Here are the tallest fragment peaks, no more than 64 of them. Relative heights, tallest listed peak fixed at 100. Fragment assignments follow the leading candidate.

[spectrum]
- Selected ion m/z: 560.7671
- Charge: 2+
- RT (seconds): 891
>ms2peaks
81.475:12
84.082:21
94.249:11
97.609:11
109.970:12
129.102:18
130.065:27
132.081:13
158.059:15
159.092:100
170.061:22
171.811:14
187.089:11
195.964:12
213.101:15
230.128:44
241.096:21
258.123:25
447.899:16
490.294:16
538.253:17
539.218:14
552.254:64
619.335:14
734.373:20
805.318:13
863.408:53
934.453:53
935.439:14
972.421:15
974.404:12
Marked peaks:
  490.29 y4+
  619.34 y5+
  734.37 y6+
  863.41 y7+
  934.45 y8+
  258.12 b2+
  974.40 b8+
  129.10 y1-H2O+
  230.13 a2+
  552.25 precursor-NH3++
  84.08 Imm-K-NH3
  159.09 Imm-W
Possible sequences: {"WAEDESQKK": 0.99}
Calculated monoisotopic mass: 1119.5197 Da | Error: -0.0 ppm | Backbone bonds with an ion: 6 of 8 | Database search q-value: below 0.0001 | Protein's organism: Bacillus atrophaeus | Measured neutral mass: 1119.520 Da | Residues the ladder does not order: S6-K8

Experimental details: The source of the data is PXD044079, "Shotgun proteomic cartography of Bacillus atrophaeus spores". The sample was prepared from Bacillus atrophaeus ATCC 9372. Experimental condition: strain: ATCC 9372; material: spores; extract: SDS-PAGE single band, trypsin digest. For digestion, trypsin was used. What were the spectra measured on? Q Exactive HF.